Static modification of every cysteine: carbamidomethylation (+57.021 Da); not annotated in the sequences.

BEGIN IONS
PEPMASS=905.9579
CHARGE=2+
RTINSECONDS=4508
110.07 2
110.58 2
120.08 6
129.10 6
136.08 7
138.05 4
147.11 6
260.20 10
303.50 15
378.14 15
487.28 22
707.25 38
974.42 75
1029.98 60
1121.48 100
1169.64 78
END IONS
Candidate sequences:
1. (pyro)-QEHPADAIEFPYAVLK (confidence 0.90)
Elemental formula: C85H123N19O25
Monoisotopic mass: 1809.8938 Da
Matched intensity: 51%
Bond coverage: 5 of 15
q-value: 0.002
Source protein: SPX domain-containing protein (CHLRE_01g005500v5, A0A2K3E503)
Location: 547-562
Species: Chlamydomonas reinhardtii
Neutral mass: 1809.901 Da
Stretches of unproven order: Q1-H3, P4-E9, P11-V14
Peak annotations:
110.07 Imm-H
120.08 Imm-F
129.10 y1-H2O
136.08 Imm-Y
147.11 y1
260.20 y2
378.14 b3
974.42 b9
1121.48 b10

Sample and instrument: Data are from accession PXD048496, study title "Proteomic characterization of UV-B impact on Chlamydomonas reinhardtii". The sample was obtained from Chlamydomonas reinhardtii. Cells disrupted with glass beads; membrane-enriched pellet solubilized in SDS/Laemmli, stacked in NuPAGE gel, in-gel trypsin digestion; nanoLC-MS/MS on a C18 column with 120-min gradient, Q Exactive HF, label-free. Experimental condition: material: cells, membrane-enriched pellet; treatment: UV-B; time: 16 h; medium: High Salt Medium. For digestion, trypsin was used. MS instrument: Q Exactive HF.